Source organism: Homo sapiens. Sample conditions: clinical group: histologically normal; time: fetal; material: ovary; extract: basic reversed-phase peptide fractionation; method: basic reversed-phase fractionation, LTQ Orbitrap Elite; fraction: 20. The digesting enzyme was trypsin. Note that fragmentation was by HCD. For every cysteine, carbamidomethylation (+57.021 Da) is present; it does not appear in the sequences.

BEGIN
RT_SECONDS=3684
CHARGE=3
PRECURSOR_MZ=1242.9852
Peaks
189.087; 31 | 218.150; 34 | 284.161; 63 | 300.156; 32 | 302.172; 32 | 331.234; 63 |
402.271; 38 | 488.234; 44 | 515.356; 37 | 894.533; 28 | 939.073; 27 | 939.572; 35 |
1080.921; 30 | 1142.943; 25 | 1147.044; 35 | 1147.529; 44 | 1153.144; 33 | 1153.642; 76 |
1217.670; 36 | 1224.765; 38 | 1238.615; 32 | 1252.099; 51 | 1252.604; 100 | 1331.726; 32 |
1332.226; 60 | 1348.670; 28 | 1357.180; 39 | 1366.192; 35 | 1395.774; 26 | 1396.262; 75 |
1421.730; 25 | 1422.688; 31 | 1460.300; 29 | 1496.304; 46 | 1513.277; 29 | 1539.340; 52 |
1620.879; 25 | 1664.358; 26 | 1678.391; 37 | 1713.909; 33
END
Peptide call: STLADYSAQKDLEPESDRSAQPLPLKIEELALAK
ID confidence: 90%
Modifications: none | Chemical formula: C163H268N42O57 | Calculated mass: 3725.9364 Da | Mass error: -0.7 ppm | Bonds covered: 15 of 33 | Residues the ladder does not order: S1-T2, A4-D5, Y6-Q9, D11-L12, P14-D17, R18-Q21, P22-L23, P24-L25, K26-E29, A33-K34
Ions assigned:
218.150 → y2
331.234 → y3
402.271 → y4
515.356 → y5
1224.765 → y11
939.073 → y17²⁺
1153.144 → y21²⁺
1217.670 → y22²⁺
1331.726 → y24²⁺
1395.774 → y25²⁺
189.087 → b2
302.172 → b3
488.234 → b5
1422.688 → b13
1147.044 → b21²⁺
1252.099 → b23²⁺
1357.180 → b25²⁺
284.161 → b3-H2O
1348.670 → b25-NH3²⁺
300.156 → internal-LAD
939.572 → y17²⁺+i
1153.642 → y21²⁺+i
1252.604 → b23²⁺+i
1332.226 → y24²⁺+i